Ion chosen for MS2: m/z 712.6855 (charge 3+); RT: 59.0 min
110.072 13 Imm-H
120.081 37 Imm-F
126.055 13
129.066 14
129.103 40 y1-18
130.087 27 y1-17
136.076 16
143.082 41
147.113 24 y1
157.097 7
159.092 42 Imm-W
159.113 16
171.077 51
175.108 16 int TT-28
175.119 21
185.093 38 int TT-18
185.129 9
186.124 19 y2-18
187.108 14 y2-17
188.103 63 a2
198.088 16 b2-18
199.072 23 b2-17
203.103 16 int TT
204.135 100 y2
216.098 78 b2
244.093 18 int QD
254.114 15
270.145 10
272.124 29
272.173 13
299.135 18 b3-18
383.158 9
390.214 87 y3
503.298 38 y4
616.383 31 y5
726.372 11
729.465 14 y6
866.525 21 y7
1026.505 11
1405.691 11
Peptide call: NTTTSVQDEFM(ox)HLLLWGK
Reliability: 90%
Elemental formula: C95H146N24O30S
Precursor error: -0.5 ppm
Explained intensity: 73%
Cleavages seen: 8 of 17
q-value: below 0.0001
From protein: Anaphase-promoting complex subunit 4 (ANAPC4, Q9UJX5)
Location: 295-312
Neutral mass: 2135.035 Da
Order not shown by the fragments: N1-T2, T3-M11

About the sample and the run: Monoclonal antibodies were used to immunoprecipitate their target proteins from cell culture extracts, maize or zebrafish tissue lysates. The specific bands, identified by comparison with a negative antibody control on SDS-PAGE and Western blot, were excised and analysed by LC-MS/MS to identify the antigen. Experimental condition: material: SDS-PAGE gel band of immunoprecipitate; treatment: immunoprecipitation with monoclonal antibody; extract: antibody pull-down, in-gel digest. Proteins were digested with trypsin. Ions fragmented via HCD.